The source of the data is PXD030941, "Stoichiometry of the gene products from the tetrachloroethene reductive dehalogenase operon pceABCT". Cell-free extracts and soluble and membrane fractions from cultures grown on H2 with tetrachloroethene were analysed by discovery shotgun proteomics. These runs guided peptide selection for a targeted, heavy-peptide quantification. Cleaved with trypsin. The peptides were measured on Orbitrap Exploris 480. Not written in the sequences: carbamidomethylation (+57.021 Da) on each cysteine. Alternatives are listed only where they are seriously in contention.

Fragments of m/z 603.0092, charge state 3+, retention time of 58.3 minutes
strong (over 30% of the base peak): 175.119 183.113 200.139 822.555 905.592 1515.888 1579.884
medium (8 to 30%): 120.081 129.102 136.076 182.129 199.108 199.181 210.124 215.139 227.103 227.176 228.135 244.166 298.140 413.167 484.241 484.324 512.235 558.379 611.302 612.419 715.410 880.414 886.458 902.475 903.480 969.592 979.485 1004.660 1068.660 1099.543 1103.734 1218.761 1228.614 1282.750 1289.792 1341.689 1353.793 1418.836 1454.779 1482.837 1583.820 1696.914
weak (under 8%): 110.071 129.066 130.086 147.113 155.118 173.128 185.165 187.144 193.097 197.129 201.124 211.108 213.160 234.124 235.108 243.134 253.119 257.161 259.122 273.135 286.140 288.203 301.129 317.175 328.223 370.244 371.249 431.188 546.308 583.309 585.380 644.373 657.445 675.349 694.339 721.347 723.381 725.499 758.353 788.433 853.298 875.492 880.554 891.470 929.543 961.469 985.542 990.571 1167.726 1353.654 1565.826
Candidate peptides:
- QVPEADVVM[Oxidation]PLKPVIR [very high, 99%]
Theoretical neutral mass: 1806.0073 Da
Share of listed intensity explained: 55%
Bond coverage: 13 of 15
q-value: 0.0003
Measured neutral mass: 1806.006 Da
Identified fragments: 175.119 is y1, 200.139 is a2, 210.124 is b2-H2O, 211.108 is b2-NH3, 228.135 is b2, 286.140 is int ADV, 288.203 is y2, 298.140 is int PEA, 370.244 is y3-NH3, 413.167 is int PEAD, 484.324 is y4, 512.235 is int PEADV, 611.302 is int PEADVV, 612.419 is y5, 721.347 is b7-H2O, 725.499 is y6, 822.555 is y7, 905.592 is y8-CH4SO, 969.592 is y8, 1004.660 is y9-CH4SO, 1068.660 is y9, 1103.734 is y10-CH4SO, 1167.726 is y10, 1218.761 is y11-CH4SO, 1282.750 is y11, 1289.792 is y12-CH4SO, 1353.793 is y12, 1418.836 is y13-CH4SO, 1482.837 is y13, 1515.888 is y14-CH4SO, 1579.884 is y14